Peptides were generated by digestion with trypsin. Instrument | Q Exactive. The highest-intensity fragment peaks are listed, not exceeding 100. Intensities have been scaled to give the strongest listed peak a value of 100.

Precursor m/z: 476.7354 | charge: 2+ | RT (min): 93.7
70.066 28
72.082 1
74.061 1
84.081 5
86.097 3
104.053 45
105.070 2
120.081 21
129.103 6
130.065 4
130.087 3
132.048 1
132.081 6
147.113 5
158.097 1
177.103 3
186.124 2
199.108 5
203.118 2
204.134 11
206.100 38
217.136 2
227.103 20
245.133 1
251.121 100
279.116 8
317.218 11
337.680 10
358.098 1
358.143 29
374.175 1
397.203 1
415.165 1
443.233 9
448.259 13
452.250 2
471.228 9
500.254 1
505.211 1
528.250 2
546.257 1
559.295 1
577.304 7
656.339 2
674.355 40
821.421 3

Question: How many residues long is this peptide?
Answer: A total of 8 residues.

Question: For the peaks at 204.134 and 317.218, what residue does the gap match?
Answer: Here the gap is 113.084, a match for leucine or isoleucine (L/I) with its residue mass of 113.084.

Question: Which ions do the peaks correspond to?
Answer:
* 147.113 = y1 +K
* 204.134 = y2 +G
* 317.218 = y3 +I
* 448.259 = y4 +M
* 577.304 = y5 +E
* 674.355 = y6 +P
* 337.680 = y6(2+)
* 821.421 = y7 +F
* 279.116 = b2 +MF
* 505.211 = b4 +PE
* 129.103 = y1-H2O
* 130.087 = y1-NH3
* 186.124 = y2-H2O
* 559.295 = y5-H2O
* 656.339 = y6-H2O
* 251.121 = a2
* 199.108 = internal-PE-CO
* 217.136 = internal-MI-CO
* 227.103 = internal-PE
* 245.133 = internal-MI
* 358.143 = internal-PEM
* 374.175 = internal-EMI
* 471.228 = internal-PEMI
* 528.250 = internal-PEMIG
* 70.066 = Imm-P
* 84.081 = Imm-K-NH3
* 86.097 = Imm-L/I
* 104.053 = Imm-M
* 120.081 = Imm-F

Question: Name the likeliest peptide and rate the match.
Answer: MFPEMIGK, 99%

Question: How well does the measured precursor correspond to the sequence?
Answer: The deviation from the calculated m/z of 476.7352 is +0.5 ppm.

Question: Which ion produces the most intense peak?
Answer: m/z: 251.121 | Ion: a2 | Description: the first 2 residues (MF), charge 1+, minus CO

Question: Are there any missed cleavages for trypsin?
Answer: No missed cleavages.

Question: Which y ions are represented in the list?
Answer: y1, y2, y3, y4, y5, y6 and y7.